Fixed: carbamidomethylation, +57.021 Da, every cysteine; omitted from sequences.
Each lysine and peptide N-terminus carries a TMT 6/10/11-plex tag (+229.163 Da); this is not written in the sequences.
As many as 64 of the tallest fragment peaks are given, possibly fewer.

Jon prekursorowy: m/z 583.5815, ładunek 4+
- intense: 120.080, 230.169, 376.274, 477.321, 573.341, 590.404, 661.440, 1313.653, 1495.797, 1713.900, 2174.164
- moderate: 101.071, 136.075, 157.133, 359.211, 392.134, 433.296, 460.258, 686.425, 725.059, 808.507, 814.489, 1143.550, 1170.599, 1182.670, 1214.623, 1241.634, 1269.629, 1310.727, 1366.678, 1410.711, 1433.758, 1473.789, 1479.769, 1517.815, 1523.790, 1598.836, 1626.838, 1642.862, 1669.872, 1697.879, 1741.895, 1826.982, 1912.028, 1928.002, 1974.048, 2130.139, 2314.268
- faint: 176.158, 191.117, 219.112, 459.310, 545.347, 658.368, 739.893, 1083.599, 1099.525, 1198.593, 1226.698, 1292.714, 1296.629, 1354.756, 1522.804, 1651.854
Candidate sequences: unknown
Neutral mass: 2330.297 Da

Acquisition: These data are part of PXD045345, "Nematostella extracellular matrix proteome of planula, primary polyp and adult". The sample derives from Nematostella vectensis. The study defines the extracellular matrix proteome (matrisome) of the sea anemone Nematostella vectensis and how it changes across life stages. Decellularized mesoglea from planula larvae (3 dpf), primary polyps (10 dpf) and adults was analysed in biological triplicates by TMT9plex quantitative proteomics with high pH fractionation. Sample conditions: material: decellularized mesoglea (extracellular matrix). The peptides come from proteins digested with trypsin. Acquired on Q Exactive.